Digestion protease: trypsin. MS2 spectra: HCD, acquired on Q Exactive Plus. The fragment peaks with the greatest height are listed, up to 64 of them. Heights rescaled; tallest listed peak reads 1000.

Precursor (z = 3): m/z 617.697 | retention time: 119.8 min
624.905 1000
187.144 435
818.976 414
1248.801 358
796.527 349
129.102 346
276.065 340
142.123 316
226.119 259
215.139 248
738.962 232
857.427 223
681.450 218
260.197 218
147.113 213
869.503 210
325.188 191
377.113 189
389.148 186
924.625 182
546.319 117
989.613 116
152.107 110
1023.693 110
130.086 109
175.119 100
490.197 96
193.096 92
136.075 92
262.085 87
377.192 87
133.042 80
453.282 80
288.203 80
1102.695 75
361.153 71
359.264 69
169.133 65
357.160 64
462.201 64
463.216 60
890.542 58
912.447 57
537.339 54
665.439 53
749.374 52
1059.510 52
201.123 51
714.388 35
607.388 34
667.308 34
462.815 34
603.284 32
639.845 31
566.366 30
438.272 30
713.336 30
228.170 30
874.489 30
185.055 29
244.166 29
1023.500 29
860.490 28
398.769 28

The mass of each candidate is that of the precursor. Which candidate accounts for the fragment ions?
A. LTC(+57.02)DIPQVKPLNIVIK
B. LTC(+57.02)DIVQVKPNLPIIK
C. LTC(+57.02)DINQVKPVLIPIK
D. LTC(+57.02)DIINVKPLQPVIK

A = LTC(+57.02)DIPQVKPLNIVIK. Matched b and y ions: 17 for A, 12 for B, 11 for C and 12 for D.

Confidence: 0.99
Peak labels: y1 = 147.113, y2 = 260.197, y3 = 359.264, y7 = 796.527, y7++ = 398.769, y8 = 924.625, y8++ = 462.815, y9 = 1023.693, y11 = 1248.801, y11++ = 624.905, y12++ = 681.450, y13++ = 738.962, y14++ = 818.976, y14+++ = 546.319, y15++ = 869.503, b2 = 215.139, b4 = 490.197, b5 = 603.284, y1-H2O = 129.102, y1-NH3 = 130.086, y15-H2O++ = 860.490, b3-H2O = 357.160, a2 = 187.144, a4 = 462.201, int. PQ = 226.119, int. VK = 228.170, int. TC(+57.02) = 262.085, int. C(+57.02)D = 276.065, int. PQV = 325.188, int. TC(+57.02)D = 377.113, int. C(+57.02)DI = 389.148, int. IPQV = 438.272, int. PQVK = 453.282, int. PLNIV = 537.339, Imm-C(cam) = 133.042